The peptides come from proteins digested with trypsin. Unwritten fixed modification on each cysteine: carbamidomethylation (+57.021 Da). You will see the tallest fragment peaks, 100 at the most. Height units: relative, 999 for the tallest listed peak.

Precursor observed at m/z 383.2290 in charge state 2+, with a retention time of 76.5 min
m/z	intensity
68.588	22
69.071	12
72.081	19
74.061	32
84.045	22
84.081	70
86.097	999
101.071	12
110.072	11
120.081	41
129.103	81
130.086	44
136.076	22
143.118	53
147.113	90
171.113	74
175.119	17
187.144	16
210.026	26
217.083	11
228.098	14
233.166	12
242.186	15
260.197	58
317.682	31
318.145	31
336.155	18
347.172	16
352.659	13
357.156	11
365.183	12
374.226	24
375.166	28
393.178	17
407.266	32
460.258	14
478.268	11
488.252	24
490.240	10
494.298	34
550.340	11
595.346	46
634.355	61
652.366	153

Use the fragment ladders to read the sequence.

The precursor is at m/z 383.2290, its charge is 2+, and its neutral mass is 764.443 Da.

The y-ion series, read from the C-terminus, with a start of 19.018 (water plus a proton):
y1 147.113: +128.095 = K
y2 260.197: +113.084 = L/I
y3 407.266: +147.069 = F
y4 494.298: +87.032 = S
y5 595.346: +101.048 = T
y6 652.366: +57.020 = G
Subtract the last y ion from the whole peptide (MH+): 113.08 = L/I

Match: LGTSFLK, calculated mass 764.443 Da. These steps cannot tell L from I.

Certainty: 0.95
Peak assignments: 147.113 y1; 260.197 y2; 407.266 y3; 494.298 y4; 595.346 y5; 652.366 y6; 171.113 b2; 129.103 y1-H2O; 130.086 y1-NH3; 242.186 y2-H2O; 634.355 y6-H2O; 317.682 y6-H2O++; 488.252 b5-H2O; 143.118 a2; 374.226 precursor-H2O++; 318.145 int(TSF-H2O); 336.155 int(TSF); 393.178 int(GTSF); 74.061 imm. T; 84.081 imm. K-NH3; 86.097 imm. L/I; 120.081 imm. F